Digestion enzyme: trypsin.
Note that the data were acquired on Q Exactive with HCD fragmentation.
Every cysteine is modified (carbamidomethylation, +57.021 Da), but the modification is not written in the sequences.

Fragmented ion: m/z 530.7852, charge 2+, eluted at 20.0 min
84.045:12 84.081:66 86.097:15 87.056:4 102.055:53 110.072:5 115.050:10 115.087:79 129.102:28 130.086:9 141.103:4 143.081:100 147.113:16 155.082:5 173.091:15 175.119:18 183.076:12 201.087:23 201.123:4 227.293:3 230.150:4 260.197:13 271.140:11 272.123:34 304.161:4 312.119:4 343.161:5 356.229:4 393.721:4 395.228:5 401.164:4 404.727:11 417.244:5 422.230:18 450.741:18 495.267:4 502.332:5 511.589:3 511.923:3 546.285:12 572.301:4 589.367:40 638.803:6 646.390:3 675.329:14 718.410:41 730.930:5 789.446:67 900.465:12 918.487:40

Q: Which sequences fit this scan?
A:
#1 AAEAESK(+114.04)LK [99%]

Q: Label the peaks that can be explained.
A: {"84.045": "E-H2O immonium", "84.081": "K-NH3 immonium", "86.097": "L/I immonium", "102.055": "E immonium", "115.087": "a2", "129.102": "y1-H2O", "130.086": "y1-NH3", "143.081": "b2", "147.113": "y1", "173.091": "internal AE-CO", "183.076": "internal AE-H2O", "201.087": "internal AE", "260.197": "y2", "272.123": "b3", "343.161": "b4", "356.229": "internal K(+114.04)L", "395.228": "y6++", "401.164": "internal AEAE", "450.741": "y7-H2O++", "495.267": "y8++", "502.332": "y3", "572.301": "internal ESK(+114.04)L", "589.367": "y4", "718.410": "y5", "789.446": "y6", "918.487": "y7"}